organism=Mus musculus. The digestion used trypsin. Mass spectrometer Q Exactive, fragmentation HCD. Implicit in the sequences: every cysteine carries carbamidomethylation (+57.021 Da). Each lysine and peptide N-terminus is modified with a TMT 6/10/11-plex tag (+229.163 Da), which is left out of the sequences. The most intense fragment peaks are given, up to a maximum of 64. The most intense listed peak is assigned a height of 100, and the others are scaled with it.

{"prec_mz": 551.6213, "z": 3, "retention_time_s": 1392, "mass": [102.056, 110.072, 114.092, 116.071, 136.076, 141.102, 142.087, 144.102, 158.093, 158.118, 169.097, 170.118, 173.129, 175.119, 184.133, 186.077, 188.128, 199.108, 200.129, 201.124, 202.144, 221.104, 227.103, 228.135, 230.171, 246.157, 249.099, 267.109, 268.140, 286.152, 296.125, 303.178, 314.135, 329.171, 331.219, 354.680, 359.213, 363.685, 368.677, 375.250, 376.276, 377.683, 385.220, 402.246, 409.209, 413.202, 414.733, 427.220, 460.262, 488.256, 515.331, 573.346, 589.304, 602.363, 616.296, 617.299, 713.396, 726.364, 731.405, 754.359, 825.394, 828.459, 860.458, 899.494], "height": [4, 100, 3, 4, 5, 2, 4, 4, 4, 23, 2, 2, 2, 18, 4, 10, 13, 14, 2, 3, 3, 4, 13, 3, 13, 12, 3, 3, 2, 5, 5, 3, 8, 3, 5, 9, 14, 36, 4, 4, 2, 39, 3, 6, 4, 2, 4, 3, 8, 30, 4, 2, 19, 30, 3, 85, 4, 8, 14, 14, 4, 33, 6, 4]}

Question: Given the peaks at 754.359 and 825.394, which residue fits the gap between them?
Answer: The interval measures 71.035 and matches alanine (A), residue mass 71.037.

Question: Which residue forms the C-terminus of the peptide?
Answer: Arginine, i.e. R.

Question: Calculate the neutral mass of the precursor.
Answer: Mass (neutral) 1651.842 Da, computed as (m/z − 1.00728) × 3.

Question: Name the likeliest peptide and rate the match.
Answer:
* EEEHAPESIVQR (99%)

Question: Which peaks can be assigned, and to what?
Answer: E immonium 102.06, H immonium 110.07, AP-CO internal 141.10, y1-NH3+ 158.09, AP internal 169.10, SI-CO internal 173.13, y1+ 175.12, PE-CO internal 199.11, SI internal 201.12, PE internal 227.10, VQ internal 228.14, whole tag 230.17, EH-H2O internal 249.10, EH internal 267.11, y2-NH3+ 286.15, PES-H2O internal 296.13, y2+ 303.18, PES internal 314.14, a1+ 331.22, b1+ 359.21, b4-H2O++ 368.68, b4++ 377.68, y3-NH3+ 385.22, y3+ 402.25, b5++ 413.20, y7++ 414.73, PESI internal 427.22, a2+ 460.26, b2+ 488.26, y4+ 515.33, a3+ 589.30, y5+ 602.36, b3+ 617.30, y6-H2O+ 713.40, a4+ 726.36, y6+ 731.41, b4+ 754.36, b5+ 825.39, y7+ 828.46, y8+ 899.49

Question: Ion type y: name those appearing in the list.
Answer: y1, y2, y3, y4, y5, y6, y7 and y8.

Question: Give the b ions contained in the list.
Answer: b1, b2, b3, b4 and b5.

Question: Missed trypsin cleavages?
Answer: No, none.

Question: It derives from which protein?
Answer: Cardiomyopathy-associated protein 5 (Cmya5, E9QLJ0), residues 531 to 542.